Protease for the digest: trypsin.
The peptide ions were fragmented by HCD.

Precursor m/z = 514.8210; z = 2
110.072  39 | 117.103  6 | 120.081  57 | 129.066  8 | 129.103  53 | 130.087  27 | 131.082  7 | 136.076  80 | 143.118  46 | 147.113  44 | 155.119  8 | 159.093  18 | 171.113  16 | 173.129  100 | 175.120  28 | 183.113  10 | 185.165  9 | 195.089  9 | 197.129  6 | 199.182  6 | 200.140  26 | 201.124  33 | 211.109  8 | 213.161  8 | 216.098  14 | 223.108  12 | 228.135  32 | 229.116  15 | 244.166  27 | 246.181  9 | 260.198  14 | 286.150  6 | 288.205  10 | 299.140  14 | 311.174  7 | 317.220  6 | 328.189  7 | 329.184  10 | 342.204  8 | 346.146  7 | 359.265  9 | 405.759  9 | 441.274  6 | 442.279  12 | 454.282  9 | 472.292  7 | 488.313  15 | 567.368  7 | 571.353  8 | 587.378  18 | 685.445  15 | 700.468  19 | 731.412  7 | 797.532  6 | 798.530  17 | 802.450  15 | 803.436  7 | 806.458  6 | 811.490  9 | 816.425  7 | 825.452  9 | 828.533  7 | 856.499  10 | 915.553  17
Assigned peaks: a2 at 173.129 | y1-H2O at 129.103 | y1 at 147.113 | b2 at 201.124 | y1-NH3 at 130.087 | y6 at 700.468 | y5 at 587.378 | y8 at 915.553 | y4 at 488.313 | y2 at 260.198 | b3 at 329.184 | b2-H2O at 183.113 | y7-H2O^2+ at 405.759 | y3 at 359.265 | y7-NH3 at 811.490 | LVE internal at 342.204 | b3-H2O at 311.174 | y7 at 828.533 | VEV internal at 328.189 | LVEV internal at 441.274
Peptide candidates:
* LSQLVEVLK	0.95
Modified residues: none
Chemical formula: C47H85N11O14
Calculated monoisotopic mass: 1027.6277 Da
Error: -0.3 ppm
Intensity explained: 38%
Cleavages seen: 8 of 8
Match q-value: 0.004
Measured neutral mass: 1027.627 Da